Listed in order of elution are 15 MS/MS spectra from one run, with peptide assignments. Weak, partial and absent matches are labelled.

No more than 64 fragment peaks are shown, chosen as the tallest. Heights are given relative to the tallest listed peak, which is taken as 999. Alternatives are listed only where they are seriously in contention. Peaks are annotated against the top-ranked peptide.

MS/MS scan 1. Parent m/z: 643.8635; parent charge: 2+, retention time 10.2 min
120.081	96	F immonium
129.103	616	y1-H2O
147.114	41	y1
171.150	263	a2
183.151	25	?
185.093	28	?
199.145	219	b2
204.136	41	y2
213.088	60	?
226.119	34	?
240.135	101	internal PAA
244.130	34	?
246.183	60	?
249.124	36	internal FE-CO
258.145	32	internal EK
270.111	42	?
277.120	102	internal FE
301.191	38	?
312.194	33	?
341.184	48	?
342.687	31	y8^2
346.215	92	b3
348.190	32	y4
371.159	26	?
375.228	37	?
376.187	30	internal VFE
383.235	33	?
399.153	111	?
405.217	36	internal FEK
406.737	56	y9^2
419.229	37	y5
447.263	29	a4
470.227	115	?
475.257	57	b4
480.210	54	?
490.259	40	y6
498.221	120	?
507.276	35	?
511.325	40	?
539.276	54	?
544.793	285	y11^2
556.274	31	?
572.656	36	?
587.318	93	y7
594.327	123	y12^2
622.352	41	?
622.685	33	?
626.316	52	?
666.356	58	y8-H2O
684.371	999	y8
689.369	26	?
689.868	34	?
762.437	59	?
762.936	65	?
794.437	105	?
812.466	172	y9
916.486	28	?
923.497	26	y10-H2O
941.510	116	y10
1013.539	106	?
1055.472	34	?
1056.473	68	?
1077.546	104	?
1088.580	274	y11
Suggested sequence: VVFEKPPAAGSGK
Reliability: near certain, 99%
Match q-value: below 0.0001; Organism: Acididesulfobacillus acetoxydans

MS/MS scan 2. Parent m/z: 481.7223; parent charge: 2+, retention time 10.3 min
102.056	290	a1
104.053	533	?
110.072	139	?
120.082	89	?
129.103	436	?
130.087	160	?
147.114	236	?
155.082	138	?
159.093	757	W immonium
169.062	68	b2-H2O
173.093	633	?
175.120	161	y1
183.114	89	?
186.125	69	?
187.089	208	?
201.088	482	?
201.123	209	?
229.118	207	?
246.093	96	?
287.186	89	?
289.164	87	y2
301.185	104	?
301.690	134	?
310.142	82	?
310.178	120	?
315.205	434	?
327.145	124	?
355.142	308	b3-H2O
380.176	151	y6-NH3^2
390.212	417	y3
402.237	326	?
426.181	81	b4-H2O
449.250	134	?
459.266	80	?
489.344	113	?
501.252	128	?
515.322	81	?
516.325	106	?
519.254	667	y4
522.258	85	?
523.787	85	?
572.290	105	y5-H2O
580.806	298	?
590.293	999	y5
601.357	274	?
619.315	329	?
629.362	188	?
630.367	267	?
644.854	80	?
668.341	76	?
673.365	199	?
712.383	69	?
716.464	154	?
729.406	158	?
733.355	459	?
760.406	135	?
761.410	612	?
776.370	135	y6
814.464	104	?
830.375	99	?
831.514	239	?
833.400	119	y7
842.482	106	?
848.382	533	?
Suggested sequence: EGWAETNR
Reliability: near certain, 99%
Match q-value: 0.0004; Organism: Acididesulfobacillus acetoxydans
Looks chimeric with: AEMNISPAK [z=2] - y1 147.114, b2 201.088, y3 315.205, y4 402.237, y5 515.322, y6 629.362, y7 760.406

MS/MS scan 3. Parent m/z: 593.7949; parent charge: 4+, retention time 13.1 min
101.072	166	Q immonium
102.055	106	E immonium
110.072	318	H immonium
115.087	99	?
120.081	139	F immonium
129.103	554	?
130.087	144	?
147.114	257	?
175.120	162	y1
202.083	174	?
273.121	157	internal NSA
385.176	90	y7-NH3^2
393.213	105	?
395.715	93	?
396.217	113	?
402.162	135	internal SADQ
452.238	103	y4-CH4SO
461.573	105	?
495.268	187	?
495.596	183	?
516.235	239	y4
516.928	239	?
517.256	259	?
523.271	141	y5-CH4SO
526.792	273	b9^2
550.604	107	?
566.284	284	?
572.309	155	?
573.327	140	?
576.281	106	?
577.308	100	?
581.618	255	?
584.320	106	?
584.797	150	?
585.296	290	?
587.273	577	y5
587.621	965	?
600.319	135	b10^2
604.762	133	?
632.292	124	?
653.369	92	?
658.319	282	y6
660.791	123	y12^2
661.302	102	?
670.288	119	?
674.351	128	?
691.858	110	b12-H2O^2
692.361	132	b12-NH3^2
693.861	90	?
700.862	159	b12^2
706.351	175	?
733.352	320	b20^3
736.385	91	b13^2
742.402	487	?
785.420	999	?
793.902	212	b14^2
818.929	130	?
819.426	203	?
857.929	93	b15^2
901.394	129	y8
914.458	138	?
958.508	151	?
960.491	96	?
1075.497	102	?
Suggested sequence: KVKHETSLEFNSADQAAGM(+15.99)HR
Reliability: very likely, 90%
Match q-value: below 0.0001; Organism: Acididesulfobacillus acetoxydans

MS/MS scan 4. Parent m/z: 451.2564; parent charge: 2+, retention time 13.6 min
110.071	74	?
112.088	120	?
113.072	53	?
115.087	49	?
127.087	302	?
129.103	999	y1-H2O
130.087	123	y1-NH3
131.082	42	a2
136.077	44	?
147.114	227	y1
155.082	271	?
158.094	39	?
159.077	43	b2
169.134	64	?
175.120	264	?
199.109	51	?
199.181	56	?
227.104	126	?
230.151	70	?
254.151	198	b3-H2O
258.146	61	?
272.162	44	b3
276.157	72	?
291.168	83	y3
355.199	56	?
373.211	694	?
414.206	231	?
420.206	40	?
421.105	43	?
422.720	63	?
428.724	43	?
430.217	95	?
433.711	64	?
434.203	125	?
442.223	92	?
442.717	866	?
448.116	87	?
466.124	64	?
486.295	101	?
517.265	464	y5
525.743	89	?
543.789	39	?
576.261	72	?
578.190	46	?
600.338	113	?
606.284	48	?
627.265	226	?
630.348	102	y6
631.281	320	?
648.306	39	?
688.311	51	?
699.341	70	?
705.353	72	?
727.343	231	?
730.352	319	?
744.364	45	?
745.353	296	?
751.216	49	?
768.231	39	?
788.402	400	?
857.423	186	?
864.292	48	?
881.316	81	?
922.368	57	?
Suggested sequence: ASLIPESGK
Reliability: very likely, 90%
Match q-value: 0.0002; Organism: Acididesulfobacillus acetoxydans

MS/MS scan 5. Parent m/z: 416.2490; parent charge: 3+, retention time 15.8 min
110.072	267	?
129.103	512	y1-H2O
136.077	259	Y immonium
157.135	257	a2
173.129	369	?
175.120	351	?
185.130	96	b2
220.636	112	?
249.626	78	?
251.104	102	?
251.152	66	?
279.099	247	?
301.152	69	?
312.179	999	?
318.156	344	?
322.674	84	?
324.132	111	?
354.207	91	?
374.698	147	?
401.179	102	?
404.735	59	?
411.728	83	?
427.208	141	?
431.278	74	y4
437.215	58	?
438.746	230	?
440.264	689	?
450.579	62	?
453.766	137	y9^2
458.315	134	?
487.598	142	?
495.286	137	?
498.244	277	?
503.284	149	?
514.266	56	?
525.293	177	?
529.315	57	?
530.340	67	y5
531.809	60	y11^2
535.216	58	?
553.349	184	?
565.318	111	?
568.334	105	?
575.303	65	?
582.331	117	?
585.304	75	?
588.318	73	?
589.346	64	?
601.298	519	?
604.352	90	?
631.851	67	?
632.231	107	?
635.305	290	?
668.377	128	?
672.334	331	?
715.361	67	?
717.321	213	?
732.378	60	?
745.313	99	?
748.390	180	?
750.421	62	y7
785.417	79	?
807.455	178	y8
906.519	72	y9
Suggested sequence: ALGVVGGYVAGRK
Reliability: very likely, 90%
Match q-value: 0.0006; Organism: Acididesulfobacillus acetoxydans
Looks chimeric with: SLREDALKLHADHR [z=4] - y1 175.120, y2 312.179, y3 427.208, y4 498.244, b5 601.298, y5 635.305, b6 672.334, y6 748.390, b7 785.417

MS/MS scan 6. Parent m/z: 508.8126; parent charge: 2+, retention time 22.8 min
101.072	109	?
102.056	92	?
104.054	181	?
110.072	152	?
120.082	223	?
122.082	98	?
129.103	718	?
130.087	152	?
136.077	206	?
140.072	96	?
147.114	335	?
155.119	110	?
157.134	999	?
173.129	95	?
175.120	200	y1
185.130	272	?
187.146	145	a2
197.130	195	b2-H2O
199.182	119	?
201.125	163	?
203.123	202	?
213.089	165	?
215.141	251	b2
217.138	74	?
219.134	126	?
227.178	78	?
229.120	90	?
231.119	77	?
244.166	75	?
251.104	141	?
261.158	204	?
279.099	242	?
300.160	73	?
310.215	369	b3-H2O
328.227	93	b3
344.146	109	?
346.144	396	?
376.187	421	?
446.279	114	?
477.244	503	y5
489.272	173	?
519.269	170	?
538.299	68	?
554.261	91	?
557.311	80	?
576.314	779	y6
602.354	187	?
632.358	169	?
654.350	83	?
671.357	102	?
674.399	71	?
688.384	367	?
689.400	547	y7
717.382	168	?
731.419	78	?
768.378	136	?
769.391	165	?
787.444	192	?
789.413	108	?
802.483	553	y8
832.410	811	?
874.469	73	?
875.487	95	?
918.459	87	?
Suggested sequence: LTLLVTGGSR
Reliability: near certain, 99%
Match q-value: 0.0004; Organism: Acididesulfobacillus acetoxydans
Looks chimeric with: AIDDLIDGGK [z=2] - y1 147.114, b2 185.130, y3 261.158, b3 300.160, y4 376.187, y5 489.272, y6 602.354, y7 717.382, y8 832.410

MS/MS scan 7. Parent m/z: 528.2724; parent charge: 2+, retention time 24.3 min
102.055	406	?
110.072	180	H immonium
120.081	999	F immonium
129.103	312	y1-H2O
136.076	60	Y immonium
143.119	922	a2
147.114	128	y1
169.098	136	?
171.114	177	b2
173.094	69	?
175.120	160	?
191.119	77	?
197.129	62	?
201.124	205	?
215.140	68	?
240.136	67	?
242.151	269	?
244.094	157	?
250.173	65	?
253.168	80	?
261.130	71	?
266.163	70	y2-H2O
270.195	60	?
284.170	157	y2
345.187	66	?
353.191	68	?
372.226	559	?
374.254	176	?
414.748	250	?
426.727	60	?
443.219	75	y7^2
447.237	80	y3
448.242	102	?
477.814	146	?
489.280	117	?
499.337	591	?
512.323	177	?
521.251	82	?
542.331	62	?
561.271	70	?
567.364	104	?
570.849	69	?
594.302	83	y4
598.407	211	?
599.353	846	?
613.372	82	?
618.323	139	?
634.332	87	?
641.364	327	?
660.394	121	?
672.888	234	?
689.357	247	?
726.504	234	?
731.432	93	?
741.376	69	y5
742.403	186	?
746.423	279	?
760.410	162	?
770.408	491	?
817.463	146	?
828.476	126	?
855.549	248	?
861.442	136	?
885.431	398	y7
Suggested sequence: GIGSFFYHK
Reliability: near certain, 99%
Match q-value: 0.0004; Organism: Acididesulfobacillus acetoxydans
Looks chimeric with: IPSAQHLAFSAETAAEDARK [z=4] - y3 374.254, y4 489.280, y5 618.323, b6 634.332, y6 689.357, y8 861.442

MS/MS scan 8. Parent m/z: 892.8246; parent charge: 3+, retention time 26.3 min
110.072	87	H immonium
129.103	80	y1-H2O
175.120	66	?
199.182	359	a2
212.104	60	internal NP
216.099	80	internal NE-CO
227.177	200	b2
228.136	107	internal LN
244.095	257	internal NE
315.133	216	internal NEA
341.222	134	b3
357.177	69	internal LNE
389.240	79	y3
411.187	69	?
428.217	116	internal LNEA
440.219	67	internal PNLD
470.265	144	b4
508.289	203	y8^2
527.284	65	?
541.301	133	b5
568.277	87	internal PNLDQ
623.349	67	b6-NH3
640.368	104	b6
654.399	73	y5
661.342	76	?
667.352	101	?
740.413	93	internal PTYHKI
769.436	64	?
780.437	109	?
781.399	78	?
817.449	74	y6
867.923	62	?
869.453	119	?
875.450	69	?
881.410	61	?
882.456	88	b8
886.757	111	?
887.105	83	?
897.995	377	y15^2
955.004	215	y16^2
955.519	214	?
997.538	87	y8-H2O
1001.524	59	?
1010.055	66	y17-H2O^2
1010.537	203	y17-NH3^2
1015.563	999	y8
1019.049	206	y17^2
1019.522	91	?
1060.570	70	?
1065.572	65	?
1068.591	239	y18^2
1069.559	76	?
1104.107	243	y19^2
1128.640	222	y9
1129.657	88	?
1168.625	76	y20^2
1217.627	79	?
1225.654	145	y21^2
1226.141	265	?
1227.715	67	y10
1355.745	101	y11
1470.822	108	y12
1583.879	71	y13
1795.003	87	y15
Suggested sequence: LLNEAVQNPNLDQVIPTYHKIEK
Reliability: near certain, 99%
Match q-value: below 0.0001; Organism: Acididesulfobacillus acetoxydans

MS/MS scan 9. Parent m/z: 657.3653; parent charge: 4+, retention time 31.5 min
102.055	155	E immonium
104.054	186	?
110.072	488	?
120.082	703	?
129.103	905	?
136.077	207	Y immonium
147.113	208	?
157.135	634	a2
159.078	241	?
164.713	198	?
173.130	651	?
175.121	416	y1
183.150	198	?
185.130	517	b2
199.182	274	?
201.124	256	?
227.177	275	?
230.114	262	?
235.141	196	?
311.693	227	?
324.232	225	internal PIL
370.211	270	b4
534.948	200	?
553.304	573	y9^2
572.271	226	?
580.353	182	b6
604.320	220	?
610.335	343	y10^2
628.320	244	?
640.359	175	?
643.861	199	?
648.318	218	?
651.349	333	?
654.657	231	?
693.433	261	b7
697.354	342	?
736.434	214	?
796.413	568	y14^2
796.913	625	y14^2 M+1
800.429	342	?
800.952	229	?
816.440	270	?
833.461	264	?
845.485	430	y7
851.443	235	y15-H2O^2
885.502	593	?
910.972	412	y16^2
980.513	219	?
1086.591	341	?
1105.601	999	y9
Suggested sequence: ALNAPILLTQGDSLNPYTQAELKR
Reliability: very likely, 90%
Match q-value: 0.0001; Organism: Acididesulfobacillus acetoxydans

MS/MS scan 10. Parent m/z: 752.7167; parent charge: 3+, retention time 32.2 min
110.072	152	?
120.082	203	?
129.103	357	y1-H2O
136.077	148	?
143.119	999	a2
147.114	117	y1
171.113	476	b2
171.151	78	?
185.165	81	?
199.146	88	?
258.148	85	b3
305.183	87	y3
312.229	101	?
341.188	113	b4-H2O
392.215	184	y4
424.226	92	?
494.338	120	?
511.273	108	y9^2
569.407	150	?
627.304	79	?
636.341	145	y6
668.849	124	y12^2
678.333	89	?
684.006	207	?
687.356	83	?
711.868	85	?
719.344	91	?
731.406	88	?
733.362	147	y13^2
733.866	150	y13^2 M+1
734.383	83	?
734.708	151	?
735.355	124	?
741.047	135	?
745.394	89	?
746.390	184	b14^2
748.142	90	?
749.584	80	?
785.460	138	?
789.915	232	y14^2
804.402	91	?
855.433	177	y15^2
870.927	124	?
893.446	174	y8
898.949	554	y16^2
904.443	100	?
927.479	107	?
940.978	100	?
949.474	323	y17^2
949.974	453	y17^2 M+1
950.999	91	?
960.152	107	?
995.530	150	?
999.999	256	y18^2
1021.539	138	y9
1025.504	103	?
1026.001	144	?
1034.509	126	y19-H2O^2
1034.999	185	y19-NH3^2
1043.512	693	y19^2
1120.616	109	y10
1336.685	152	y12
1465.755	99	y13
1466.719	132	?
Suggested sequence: GLSTTSMLESEVKQEMLSSAK
Reliability: near certain, 99%
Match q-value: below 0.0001; Organism: Acididesulfobacillus acetoxydans

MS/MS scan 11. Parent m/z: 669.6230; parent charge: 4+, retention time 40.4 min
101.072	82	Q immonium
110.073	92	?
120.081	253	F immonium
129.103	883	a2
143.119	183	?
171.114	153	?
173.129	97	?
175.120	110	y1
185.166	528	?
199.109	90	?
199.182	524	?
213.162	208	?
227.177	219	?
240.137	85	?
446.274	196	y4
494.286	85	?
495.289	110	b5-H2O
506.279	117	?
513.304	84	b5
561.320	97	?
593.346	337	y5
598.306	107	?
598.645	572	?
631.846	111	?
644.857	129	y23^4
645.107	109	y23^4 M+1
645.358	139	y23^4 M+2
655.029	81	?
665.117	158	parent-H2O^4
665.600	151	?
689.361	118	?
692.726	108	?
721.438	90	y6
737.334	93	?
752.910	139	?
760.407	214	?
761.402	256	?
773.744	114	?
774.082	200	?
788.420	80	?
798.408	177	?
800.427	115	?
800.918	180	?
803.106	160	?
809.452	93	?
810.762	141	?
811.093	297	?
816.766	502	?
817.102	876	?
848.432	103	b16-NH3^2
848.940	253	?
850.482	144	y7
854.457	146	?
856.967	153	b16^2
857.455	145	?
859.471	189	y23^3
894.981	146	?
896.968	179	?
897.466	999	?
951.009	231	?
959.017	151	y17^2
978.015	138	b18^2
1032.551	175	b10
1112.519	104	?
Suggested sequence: VGLKDVFGESGRPQELLEKFGLTR
Reliability: very likely, 90%
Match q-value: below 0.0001; Organism: Acididesulfobacillus acetoxydans

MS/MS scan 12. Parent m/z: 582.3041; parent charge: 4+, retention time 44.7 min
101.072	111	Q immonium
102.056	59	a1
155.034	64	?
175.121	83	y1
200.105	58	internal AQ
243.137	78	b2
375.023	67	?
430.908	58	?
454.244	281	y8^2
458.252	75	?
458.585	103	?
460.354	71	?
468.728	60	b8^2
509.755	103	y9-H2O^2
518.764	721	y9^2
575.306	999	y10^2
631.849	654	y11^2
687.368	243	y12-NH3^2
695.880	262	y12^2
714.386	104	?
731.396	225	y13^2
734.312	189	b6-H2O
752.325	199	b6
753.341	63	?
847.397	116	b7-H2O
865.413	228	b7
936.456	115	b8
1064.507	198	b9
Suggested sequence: ELNHEEIAQIIESFAEAARR
Reliability: very likely, 90%
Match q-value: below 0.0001; Organism: Acididesulfobacillus acetoxydans

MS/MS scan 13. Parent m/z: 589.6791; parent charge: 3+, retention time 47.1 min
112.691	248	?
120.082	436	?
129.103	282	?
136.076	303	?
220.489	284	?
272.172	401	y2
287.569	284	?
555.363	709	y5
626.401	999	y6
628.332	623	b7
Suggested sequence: SGAVDVVVIDSVAALVPR
Reliability: toss-up, 60%
Could also be: something else (toss-up, 40%)

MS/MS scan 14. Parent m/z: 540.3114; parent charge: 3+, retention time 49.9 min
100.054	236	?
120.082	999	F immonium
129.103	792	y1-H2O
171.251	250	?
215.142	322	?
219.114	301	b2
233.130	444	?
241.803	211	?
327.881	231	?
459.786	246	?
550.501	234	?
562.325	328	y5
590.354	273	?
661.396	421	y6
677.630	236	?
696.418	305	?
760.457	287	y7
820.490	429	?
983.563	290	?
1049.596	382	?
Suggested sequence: FAELLGEVVVADTKK
Reliability: very likely, 90%
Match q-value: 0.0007; Organism: Acididesulfobacillus acetoxydans

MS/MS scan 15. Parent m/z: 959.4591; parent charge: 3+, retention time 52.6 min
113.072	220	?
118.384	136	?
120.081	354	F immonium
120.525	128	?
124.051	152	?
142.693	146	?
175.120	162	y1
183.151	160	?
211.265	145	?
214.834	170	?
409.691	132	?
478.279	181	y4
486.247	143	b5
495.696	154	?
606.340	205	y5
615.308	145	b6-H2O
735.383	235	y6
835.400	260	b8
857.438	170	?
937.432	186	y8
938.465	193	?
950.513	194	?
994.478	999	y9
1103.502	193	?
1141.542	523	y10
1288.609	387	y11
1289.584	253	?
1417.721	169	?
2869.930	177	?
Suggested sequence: GMPLSFMAPLGESAAQFFGSDEQGFVR
Reliability: very likely, 90%
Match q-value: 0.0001; Organism: Acididesulfobacillus acetoxydans

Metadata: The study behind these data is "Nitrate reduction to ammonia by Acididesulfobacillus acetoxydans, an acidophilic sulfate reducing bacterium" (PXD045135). Derived from Acididesulfobacillus acetoxydans. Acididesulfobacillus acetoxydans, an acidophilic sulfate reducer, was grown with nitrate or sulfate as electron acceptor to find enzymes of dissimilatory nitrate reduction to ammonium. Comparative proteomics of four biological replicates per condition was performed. Sample details: strain: DSM 29876; material: cells; medium: anoxic basal medium with glycerol and yeast extract; time: mid-exponential phase; treatment: nitrate as electron acceptor (20 mM nitrate). Proteolysis was carried out with trypsin. Instrument = Orbitrap Exploris 480; fragmentation = HCD.